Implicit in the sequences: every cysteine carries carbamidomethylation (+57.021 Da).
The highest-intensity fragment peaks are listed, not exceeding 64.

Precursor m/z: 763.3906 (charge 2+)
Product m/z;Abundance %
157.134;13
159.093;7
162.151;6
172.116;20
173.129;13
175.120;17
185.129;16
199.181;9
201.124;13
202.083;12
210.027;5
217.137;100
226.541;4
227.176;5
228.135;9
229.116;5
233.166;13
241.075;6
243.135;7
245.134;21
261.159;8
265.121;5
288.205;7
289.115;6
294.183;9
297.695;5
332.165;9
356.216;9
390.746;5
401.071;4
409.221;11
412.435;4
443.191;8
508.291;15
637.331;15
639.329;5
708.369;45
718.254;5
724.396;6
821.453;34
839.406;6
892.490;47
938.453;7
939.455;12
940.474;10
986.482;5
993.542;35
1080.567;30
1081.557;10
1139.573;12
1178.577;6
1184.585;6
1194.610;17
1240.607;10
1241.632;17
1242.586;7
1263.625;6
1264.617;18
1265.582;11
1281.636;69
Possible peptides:
1) MISNSTAIAEVFSR (0.99)
Mods: none; Chemical formula: C65H108N18O22S; Precursor error: +3.9 ppm; Intensity explained: 66%; Backbone bonds with an ion: 12 of 13; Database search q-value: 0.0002; Peptide ends: one end was not made by the enzyme; Residues the ladder does not order: M1-I2
Peak labels: {"a2": 217.137, "y12": 1281.636, "y8": 892.490, "y6": 708.369, "y9": 993.542, "y7": 821.453, "y10": 1080.567, "b2": 245.134, "b12": 1264.617, "y1": 175.120, "y11": 1194.610, "internal-AI": 185.129, "y5": 637.331, "y4": 508.291, "internal-IS-CO": 173.129, "internal-AI-CO": 157.134, "internal-IS": 201.124, "internal-SN": 202.083, "y3": 409.221, "b3": 332.165, "y12-H2O": 1263.625, "internal-SNS": 289.115}

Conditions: Experimental condition: organism: Plasmodium falciparum; strain: NF54; extract: streptavidin pull-down of biotinylated proteins; method: nanoLC-MS/MS Orbitrap Exploris 480 DDA positive mode. Enzymatic digestion was performed using trypsin. Precursor fragmentation: HCD.